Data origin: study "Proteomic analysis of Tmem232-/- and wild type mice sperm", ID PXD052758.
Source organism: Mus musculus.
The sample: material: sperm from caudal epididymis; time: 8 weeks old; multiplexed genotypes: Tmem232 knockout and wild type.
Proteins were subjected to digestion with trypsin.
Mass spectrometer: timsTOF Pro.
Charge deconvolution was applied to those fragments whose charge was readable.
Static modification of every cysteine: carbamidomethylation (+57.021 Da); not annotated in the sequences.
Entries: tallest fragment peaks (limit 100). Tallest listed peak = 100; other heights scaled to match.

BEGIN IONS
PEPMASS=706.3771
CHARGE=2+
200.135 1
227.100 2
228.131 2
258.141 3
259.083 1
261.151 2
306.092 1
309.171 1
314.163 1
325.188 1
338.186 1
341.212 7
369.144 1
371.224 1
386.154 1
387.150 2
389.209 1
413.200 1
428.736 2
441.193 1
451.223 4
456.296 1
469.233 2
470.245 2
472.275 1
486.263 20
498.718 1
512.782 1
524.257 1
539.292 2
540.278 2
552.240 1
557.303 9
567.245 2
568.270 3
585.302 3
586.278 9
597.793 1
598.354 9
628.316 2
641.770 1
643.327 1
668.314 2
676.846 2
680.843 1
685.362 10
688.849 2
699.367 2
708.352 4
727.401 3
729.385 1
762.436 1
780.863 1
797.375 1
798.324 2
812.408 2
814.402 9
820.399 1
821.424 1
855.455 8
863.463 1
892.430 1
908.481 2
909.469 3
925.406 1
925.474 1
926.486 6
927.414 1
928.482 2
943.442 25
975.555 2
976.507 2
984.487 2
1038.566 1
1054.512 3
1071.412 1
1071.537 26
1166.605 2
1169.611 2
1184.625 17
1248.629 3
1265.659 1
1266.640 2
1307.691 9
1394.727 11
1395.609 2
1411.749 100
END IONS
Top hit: NLLSVEASRHGTK
P(correct): 85%
Runners-up: NLLSVAESRHGTK (5%)
Two adjacent residues could be the other way round.
Mods: none | Theoretical neutral mass: 1410.7579 Da | Mass error: -12.9 ppm | Backbone bonds with an ion: 4 of 12 | Species: Mus musculus | Precursor neutral mass: 1410.740 Da
What each peak is, assuming the first: y6 = 685.362; y10 = 1071.537; y11 +L = 1184.625; b2 +NL = 228.131; b3 +L = 341.212; b7 = 727.401; b12 = 1265.659; y10-NH3 = 1054.512; y11-H2O = 1166.605; b12-NH3 = 1248.629; a2 = 200.135; p = 1411.749